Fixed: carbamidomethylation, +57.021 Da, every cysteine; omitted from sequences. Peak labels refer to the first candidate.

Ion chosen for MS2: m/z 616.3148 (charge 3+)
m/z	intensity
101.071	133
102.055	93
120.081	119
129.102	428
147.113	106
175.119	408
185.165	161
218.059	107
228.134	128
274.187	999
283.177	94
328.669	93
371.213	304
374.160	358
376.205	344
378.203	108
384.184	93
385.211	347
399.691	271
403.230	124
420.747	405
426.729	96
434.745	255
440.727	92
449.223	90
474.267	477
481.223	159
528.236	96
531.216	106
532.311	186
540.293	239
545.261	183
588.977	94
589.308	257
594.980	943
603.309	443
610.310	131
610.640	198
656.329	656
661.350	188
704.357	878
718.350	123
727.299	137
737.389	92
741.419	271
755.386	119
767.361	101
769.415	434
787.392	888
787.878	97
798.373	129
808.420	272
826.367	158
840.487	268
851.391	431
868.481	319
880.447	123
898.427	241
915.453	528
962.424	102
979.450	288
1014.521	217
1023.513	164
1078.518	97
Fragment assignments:
* 175.119 = y1 +R
* 274.187 = y2 +V
* 403.230 = y3 +E
* 474.267 = y4 +A
* 603.309 = y5 +E
* 704.357 = y6 +T
* 851.391 = y7 +M(ox)
* 979.450 = y8 +Q
* 1078.518 = y9 +V
* 737.389 = y13++
* 218.059 = b2 +GC
* 374.160 = b3 +R
* 528.236 = b5 +PG
* 656.329 = b6 +K
* 328.669 = b6++
* 769.415 = b7 +I
* 385.211 = b7++
* 868.481 = b8 +V
* 434.745 = b8++
* 787.392 = y7-CH4SO
* 915.453 = y8-CH4SO
* 962.424 = y8-NH3
* 481.223 = y8-H2O++
* 1014.521 = y9-CH4SO
* 376.205 = b7-H2O++
* 741.419 = a7
* 840.487 = a8
* 594.980 = precursor-CH4SO+++
* 610.310 = precursor-H2O+++
* 610.640 = precursor-NH3+++
* 228.134 = int VQ
* 283.177 = int PGK
* 101.071 = immonium Q
* 102.055 = immonium E
Peptide call: GCRPGKIVQM(ox)TEAEVR 0.99
Formula: C75H131N25O25S2
Precursor error: +2.0 ppm
Matched intensity: 69%
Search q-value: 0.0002
Source protein: Serine/threonine-protein phosphatase PP1-beta catalytic subunit (PPP1CB, P62140)
Location: 20-35
Observed mass: 1845.923 Da

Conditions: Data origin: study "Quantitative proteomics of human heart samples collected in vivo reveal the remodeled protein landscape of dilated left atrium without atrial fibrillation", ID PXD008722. This one is from Homo sapiens. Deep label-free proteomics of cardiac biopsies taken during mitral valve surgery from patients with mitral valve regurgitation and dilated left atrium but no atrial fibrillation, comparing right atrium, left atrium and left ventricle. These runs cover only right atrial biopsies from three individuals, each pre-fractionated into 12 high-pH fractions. The sample: material: right atrium biopsy; clinical group: mitral valve regurgitation; fraction: 7. Proteins were cut into peptides with trypsin. Note that the data were acquired on Q Exactive with HCD fragmentation.